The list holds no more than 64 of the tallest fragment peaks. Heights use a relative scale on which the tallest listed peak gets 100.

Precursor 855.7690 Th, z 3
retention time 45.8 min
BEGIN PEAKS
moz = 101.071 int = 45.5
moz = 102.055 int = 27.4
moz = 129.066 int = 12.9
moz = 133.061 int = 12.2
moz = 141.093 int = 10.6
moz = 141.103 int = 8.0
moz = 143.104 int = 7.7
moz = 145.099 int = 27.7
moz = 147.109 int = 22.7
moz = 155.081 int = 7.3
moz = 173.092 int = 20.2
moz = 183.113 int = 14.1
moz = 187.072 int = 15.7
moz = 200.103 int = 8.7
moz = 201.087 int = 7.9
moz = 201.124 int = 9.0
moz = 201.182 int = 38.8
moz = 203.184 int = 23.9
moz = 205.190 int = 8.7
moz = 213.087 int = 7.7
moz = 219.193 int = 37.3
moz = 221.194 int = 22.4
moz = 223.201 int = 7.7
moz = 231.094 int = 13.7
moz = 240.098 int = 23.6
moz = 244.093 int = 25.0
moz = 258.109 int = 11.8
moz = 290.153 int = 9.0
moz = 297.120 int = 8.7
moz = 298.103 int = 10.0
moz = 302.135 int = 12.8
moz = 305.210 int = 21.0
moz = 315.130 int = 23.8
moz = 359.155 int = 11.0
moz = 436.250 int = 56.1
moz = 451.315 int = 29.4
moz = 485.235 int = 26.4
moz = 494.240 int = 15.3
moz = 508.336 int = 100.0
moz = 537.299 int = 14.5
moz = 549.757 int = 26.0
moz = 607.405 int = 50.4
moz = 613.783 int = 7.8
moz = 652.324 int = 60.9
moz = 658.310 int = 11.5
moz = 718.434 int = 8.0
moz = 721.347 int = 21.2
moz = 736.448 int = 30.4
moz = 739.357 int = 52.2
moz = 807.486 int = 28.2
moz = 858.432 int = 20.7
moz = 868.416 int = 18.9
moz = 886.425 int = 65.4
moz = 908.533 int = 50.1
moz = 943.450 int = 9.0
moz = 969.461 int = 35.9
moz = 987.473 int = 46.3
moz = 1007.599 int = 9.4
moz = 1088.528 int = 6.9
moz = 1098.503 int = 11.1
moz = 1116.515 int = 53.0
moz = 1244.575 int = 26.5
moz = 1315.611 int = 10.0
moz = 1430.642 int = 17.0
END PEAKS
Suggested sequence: [iTRAQ8plex]-MTDSFTEQADQVTAEVGK[iTRAQ8plex], 99%
Calculated mass: 2564.2890 Da
Intensity explained: 74%
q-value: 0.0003
Neutral mass: 2564.285 Da
Stretches of unproven order: none
Assigned peaks:
451.315  y(1)
508.336  y(2)
607.405  y(3)
736.448  y(4)
807.486  y(5)
908.533  y(6)
1007.599  y(7)
436.250  b(1)
537.299  b(2)
652.324  b(3)
739.357  b(4)
886.425  b(5)
987.473  b(6)
1116.515  b(7)
1244.575  b(8)
1315.611  b(9)
1430.642  b(10)
718.434  y(4)-H2O
721.347  b(4)-H2O
868.416  b(5)-H2O
969.461  b(6)-H2O
1098.503  b(7)-H2O
858.432  a(5)
155.081  int(TA-H2O)
173.092  int(TA)
183.113  int(VT-H2O)
187.072  int(AD)
200.103  int(QA)
201.087  int(AE)
201.124  int(VT)
240.098  int(EQ-H2O)
244.093  int(DQ)
258.109  int(EQ)
302.135  int(TAE)
315.130  int(QAD)
359.155  int(TEQ)
101.071  imm. Q
102.055  imm. E
305.210  cleaved tag

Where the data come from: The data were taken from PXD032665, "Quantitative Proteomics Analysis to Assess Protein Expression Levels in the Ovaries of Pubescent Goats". The sample was taken from Capra hircus. Sample details: strain: Anhui white goat; material: ovary; itraq mix: prepubertal and pubertal ovaries. The digest was prepared with trypsin. Spectrometer: Q Exactive HF.